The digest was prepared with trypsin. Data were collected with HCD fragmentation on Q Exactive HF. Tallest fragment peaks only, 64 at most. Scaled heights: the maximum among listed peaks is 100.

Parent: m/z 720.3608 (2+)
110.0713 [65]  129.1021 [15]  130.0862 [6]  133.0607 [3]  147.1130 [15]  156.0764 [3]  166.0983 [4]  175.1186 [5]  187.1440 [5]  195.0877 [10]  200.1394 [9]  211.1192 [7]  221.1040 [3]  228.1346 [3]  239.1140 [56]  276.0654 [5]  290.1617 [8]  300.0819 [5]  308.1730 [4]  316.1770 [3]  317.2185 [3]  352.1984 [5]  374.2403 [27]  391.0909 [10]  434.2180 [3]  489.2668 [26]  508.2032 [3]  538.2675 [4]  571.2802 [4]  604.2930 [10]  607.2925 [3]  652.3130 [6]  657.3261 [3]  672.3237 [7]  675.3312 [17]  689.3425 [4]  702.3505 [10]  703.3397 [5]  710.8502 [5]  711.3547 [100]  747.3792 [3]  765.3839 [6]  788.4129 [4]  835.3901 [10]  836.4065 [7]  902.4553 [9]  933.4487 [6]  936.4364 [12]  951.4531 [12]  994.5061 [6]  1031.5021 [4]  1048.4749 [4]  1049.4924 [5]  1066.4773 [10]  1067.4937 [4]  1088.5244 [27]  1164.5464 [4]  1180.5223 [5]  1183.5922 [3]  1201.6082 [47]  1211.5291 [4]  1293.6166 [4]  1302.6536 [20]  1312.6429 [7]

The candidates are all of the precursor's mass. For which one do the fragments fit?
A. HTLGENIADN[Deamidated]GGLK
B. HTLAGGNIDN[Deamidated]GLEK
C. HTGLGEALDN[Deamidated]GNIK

A, namely HTLGENIADN[Deamidated]GGLK. Number of matched b and y ions: 20 for A, 8 for B and 9 for C.

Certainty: firm
Marked peaks:
| m/z | ion |
|---|---|
| 110.0713 | immonium H |
| 129.1021 | y1-H2O |
| 130.0862 | y1-NH3 |
| 147.1130 | y1 |
| 200.1394 | int NI-CO |
| 211.1192 | a2 |
| 221.1040 | b2-H2O |
| 228.1346 | int NI |
| 239.1140 | b2 |
| 317.2185 | y3 |
| 352.1984 | b3 |
| 374.2403 | y4 |
| 489.2668 | y5 |
| 538.2675 | b5 |
| 604.2930 | y6 |
| 657.3261 | y7-H2O |
| 675.3312 | y7 |
| 711.3547 | prec-H2O^2 |
| 747.3792 | b7-H2O |
| 765.3839 | b7 |
| 788.4129 | y8 |
| 902.4553 | y9 |
| 933.4487 | b9-H2O |
| 951.4531 | b9 |
| 1031.5021 | y10 |
| 1048.4749 | b10-H2O |
| 1066.4773 | b10 |
| 1088.5244 | y11 |
| 1180.5223 | b12 |
| 1183.5922 | y12-H2O |
| 1201.6082 | y12 |
| 1293.6166 | b13 |
| 1302.6536 | y13 |